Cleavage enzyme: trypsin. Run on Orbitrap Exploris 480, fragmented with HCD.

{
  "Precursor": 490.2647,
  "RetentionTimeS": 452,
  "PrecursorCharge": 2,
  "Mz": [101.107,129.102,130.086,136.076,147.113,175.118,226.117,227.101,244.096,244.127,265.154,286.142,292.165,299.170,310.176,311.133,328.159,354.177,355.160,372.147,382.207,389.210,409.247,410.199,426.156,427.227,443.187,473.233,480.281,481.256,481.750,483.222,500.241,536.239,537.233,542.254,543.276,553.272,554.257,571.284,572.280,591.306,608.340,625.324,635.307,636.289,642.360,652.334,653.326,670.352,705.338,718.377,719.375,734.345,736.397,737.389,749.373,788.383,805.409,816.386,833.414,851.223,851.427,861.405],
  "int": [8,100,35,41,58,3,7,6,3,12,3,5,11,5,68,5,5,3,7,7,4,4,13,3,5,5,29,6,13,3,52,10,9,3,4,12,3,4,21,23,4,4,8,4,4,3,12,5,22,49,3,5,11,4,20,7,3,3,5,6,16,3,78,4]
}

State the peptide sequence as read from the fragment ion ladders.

Charge 2+ and m/z 490.2647 put the neutral mass of the precursor at 978.515 Da.

y fragments, read from the C-terminus, starting with one water and one proton (19.018):
y1 147.113: +128.095 = K
y2 310.176: +163.063 = Y
y3 409.247: +99.071 = V
y4 480.281: +71.034 = A
y5 608.340: +128.059 = Q
y6 736.397: +128.057 = Q
y7 851.427: +115.030 = D
Intact peptide (MH+) less the final y ion: 128.10 = K

b series, N-terminal residue first, counted from a proton (1.007):
b2 244.127: +243.120 = a gap that may be D + K, or G + W, or R + S (this step gives no order)
b4 500.241: +256.114 = tentatively Q + Q
b5 571.284: +71.043 = A
b6 670.352: +99.068 = V
b7 833.414: +163.062 = Y
Beyond the last b ion, up to the whole peptide (MH+, less water): 128.10 = K

Matched to KDQQAVYK, 978.513 Da calc.

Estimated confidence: very strong, 99%
Marked peaks: 147.113 y1, 310.176 y2, 409.247 y3, 480.281 y4, 608.340 y5, 736.397 y6, 851.427 y7, 244.127 b2, 500.241 b4, 571.284 b5, 286.142 b5++, 670.352 b6, 833.414 b7, 129.102 y1-H2O, 130.086 y1-NH3, 292.165 y2-H2O, 719.375 y6-NH3, 226.117 b2-H2O, 227.101 b2-NH3, 354.177 b3-H2O, 355.160 b3-NH3, 483.222 b4-NH3, 553.272 b5-H2O, 554.257 b5-NH3, 653.326 b6-NH3, 816.386 b7-NH3, 101.107 a1, 642.360 a6, 481.256 parent-H2O++, 481.750 parent-NH3++, 299.170 int. QAV, 328.159 int. QQA, 427.227 int. QQAV, 443.187 int. DQQA, 136.076 imm Y